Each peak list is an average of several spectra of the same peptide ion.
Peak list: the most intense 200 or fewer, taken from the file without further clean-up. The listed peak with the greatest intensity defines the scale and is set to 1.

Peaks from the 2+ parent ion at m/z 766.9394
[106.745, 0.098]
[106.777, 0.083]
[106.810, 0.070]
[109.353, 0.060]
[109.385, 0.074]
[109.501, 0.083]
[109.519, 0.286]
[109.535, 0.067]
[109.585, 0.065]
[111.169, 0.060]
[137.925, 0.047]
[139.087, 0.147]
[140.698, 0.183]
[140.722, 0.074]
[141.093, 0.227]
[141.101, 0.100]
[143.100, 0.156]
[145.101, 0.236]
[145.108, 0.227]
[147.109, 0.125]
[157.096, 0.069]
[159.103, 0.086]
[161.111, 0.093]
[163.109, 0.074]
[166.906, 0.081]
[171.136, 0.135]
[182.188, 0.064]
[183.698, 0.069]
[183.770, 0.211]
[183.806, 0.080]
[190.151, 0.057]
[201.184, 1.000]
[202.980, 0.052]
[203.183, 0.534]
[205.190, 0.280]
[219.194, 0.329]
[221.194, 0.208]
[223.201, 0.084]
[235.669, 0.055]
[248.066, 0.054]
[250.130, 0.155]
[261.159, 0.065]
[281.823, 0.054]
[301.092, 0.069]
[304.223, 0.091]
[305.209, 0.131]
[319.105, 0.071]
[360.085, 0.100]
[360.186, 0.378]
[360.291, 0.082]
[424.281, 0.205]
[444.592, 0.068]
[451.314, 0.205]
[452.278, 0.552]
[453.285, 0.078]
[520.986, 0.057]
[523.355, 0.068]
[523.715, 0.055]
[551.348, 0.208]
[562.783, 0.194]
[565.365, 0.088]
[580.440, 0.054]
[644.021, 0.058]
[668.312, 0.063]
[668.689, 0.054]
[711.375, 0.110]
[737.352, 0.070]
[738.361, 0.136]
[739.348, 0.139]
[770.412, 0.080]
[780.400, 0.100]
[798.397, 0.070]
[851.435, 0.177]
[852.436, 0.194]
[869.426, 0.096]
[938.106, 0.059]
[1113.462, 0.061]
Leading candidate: [iTRAQ8plex]-FVC[Carbamidomethyl]SAVNK[iTRAQ8plex] (confidence 99%)
Modified residues: an iTRAQ 8-plex tag on the N-terminus, carbamidomethylation on C3 and an iTRAQ 8-plex tag on K8; Cleavages seen: 7 of 7; Species: Arabidopsis thaliana; Order not fixed by the main ion series: none
Identified fragments: 451.314 -> y1 | 565.365 -> y2 | 452.278 -> b1 | 551.348 -> b2 | 711.375 -> b3 | 798.397 -> b4 | 869.426 -> b5 | 780.400 -> b4-H2O | 851.435 -> b5-H2O | 424.281 -> a1 | 523.355 -> a2 | 770.412 -> a4 | 305.209 -> cleaved tag | 453.285 -> b1 M+1

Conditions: The sample was obtained from Arabidopsis thaliana. Fragmentation: HCD.